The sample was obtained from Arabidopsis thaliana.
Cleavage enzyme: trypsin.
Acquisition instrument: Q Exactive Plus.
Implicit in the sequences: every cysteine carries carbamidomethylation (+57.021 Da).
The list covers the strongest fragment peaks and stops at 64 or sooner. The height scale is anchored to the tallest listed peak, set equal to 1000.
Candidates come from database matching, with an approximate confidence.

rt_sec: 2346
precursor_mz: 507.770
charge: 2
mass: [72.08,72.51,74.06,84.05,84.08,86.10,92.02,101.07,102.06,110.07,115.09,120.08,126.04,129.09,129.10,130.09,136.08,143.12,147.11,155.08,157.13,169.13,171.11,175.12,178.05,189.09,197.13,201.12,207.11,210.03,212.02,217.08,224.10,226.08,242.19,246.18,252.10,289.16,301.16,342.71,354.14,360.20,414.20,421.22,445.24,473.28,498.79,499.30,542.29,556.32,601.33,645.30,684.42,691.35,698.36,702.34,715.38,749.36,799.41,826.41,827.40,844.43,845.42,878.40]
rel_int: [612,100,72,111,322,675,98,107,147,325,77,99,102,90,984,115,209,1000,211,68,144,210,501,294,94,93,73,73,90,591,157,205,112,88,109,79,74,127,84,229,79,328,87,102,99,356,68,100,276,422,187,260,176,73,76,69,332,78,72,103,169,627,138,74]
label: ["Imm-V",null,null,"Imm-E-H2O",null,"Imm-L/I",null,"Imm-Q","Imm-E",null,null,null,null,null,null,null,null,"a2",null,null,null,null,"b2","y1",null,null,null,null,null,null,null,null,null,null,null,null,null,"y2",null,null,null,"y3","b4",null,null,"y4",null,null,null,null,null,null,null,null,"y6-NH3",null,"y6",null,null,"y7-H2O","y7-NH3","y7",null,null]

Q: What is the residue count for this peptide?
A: Its length is 9 residues.

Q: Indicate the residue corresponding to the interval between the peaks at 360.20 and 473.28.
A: Between the peaks lies a gap of 113.08, matching leucine or isoleucine (L/I), for which the residue mass is 113.08.

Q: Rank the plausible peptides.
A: AVENQLANR
Conf.: 0.99

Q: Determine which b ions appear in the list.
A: b2 and b4.

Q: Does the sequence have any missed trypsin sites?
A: No missed sites.